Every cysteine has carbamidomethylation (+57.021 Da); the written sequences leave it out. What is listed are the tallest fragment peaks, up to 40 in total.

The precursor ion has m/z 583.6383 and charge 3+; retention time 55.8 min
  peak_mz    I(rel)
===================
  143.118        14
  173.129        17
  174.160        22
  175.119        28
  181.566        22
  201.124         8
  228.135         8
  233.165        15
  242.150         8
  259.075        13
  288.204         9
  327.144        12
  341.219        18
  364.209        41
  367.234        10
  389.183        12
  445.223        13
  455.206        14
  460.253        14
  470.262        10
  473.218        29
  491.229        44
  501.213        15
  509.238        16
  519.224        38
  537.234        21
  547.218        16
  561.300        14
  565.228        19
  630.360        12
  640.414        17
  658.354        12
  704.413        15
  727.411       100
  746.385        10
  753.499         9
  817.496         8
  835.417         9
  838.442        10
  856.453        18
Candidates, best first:
- FLQGVNSFEPK[Acetyl]K[Acetyl]DR, probability 40%
Marked peaks: 143.118 = immonium K(ac) | 175.119 = y1 | 233.165 = a2 | 364.209 = y5^2 | 460.253 = y3 | 630.360 = y4 | 727.411 = y5 | 746.385 = b7 | 838.442 = y6-H2O | 856.453 = y6

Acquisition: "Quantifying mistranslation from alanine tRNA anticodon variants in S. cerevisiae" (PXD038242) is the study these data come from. The biological source of the sample is Saccharomyces cerevisiae. Sample details: material: cells; medium: medium lacking leucine and uracil. Digestion enzyme: trypsin. The peptide ions were fragmented by HCD; the mass spectrometer was Orbitrap Eclipse.